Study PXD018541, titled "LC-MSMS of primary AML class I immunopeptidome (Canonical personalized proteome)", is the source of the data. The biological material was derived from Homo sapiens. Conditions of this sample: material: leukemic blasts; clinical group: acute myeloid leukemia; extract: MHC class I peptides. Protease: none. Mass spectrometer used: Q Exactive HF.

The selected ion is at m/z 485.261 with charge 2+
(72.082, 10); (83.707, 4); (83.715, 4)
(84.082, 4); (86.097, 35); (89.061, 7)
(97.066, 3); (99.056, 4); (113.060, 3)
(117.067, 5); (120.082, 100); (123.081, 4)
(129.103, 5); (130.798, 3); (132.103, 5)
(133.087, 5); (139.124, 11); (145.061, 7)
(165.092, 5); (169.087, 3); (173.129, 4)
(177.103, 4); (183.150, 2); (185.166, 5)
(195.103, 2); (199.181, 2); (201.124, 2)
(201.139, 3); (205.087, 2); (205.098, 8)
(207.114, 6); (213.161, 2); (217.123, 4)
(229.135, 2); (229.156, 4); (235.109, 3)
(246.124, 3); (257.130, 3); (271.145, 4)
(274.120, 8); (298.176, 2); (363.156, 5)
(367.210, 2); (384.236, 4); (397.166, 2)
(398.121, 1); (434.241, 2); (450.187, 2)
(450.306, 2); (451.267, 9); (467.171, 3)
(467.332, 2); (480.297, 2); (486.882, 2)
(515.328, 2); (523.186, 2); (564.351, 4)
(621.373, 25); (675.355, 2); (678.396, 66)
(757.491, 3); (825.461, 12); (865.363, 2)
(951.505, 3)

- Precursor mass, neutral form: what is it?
  The calculation (m/z − 1.00728) × 2 returns 968.507 Da.

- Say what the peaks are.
  451.27 -> y(3), 564.35 -> y(4), 621.37 -> y(5), 678.40 -> y(6), 825.46 -> y(7), 145.06 -> b(2), 675.36 -> b(7), 434.24 -> y(3)-NH3, 274.12 -> b(3)-H2O, 117.07 -> a(2), 177.10 -> int. FG-CO, 205.10 -> int. FG, 207.11 -> int. SF-CO, 235.11 -> int. SF, 384.24 -> int. GGIR, 86.10 -> imm(L/I), 120.08 -> imm(F)

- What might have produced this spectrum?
  GSFGGIRLY
Posterior probability: 0.99